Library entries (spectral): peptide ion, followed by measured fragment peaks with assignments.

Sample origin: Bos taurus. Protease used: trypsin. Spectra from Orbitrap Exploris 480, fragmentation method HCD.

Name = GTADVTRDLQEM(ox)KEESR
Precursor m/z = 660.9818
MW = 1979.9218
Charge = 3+
ProductMz, rel. int., label
110.071, 17, 
113.071, 31, 
129.102, 57, 
131.081, 69, a2
133.043, 18, 
136.076, 46, 
141.066, 46, b2-H2O
143.118, 26, 
147.113, 18, 
159.076, 53, b2
173.092, 40, 
175.119, 28, y1
201.087, 25, 
204.138, 29, 
212.103, 41, b3-H2O
216.098, 31, 
227.102, 31, 
244.093, 29, 
249.160, 31, 
262.151, 45, y2
289.097, 18, 
317.222, 71, 
345.140, 21, b4
387.133, 31, 
391.192, 21, y3
406.711, 19, 
435.202, 76, 
435.244, 25, 
463.252, 36, 
515.192, 34, 
520.234, 40, y4
528.286, 16, 
535.297, 21, 
564.242, 20, 
575.277, 17, 
586.958, 22, 
608.805, 18, 
633.977, 25, 
639.649, 66, prec-CH4SO³⁺
639.982, 87, prec-CH4SO³⁺ M+1
648.331, 39, y5
664.341, 20, 
731.367, 30, y6-CH4SO
737.366, 40, y12-CH4SO²⁺
769.365, 23, y12²⁺
769.867, 25, y12²⁺ M+1
778.385, 51, 
786.904, 34, y13-CH4SO²⁺
816.384, 25, b8
818.900, 25, y13²⁺
835.905, 17, 
844.415, 62, y14-CH4SO²⁺
860.408, 27, y7-CH4SO
871.424, 17, 
876.415, 45, y14²⁺
879.431, 71, 
879.934, 100, y15-CH4SO²⁺
911.932, 57, y15²⁺
924.410, 17, y7
929.471, 18, b9
978.526, 34, 
1008.472, 25, 
1057.530, 17, b10
1122.516, 37, 
Confidence: 0.99

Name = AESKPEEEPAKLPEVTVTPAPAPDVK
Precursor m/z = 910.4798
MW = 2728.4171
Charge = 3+
ProductMz, rel. int., label
110.071, 4, 
129.102, 100, y1-H2O
138.055, 7, 
147.113, 9, y1
169.097, 7, PA internal
173.092, 10, a2
198.124, 10, SK-H2O internal
199.107, 9, TP internal
201.087, 13, b2
201.123, 9, VT internal
204.086, 5, 
213.087, 7, PD internal
216.134, 60, SK internal
227.102, 25, PE internal
230.113, 4, 
246.181, 19, y2
288.118, 6, b3
297.192, 15, PAK internal
312.154, 5, PDV internal
326.171, 18, PEV internal
337.187, 6, PAPA internal
356.144, 5, PEE internal
381.176, 8, PAPD internal
398.202, 7, b4-H2O
409.208, 7, 
410.276, 5, PAKL internal
416.213, 6, b4
427.216, 7, PEVT internal
458.260, 32, y4
480.245, 5, PAPDV internal
485.187, 10, PEEE internal
526.288, 4, PEVTV internal
529.299, 6, y5
549.265, 6, PAPAPD internal
554.280, 6, 
626.351, 48, y6
646.330, 7, b12-H2O²⁺
655.335, 15, b12²⁺
697.389, 6, y7
710.886, 6, y14²⁺
771.353, 5, b7
781.372, 9, 
794.440, 75, y8
797.364, 17, 
817.921, 6, b15²⁺
866.407, 13, 
876.446, 14, 
893.422, 19, 
894.455, 15, 
895.487, 47, y9
900.393, 22, b8
968.499, 5, b18²⁺
994.556, 16, y10
1068.485, 22, b10
1085.507, 7, 
1095.605, 30, y11
1157.614, 23, y22²⁺
1194.671, 10, y12
1196.575, 13, b11
1291.653, 11, b12-H2O
1309.664, 17, b12
1323.715, 5, y13
1420.767, 52, y14
1533.851, 6, y15
Confidence: 0.99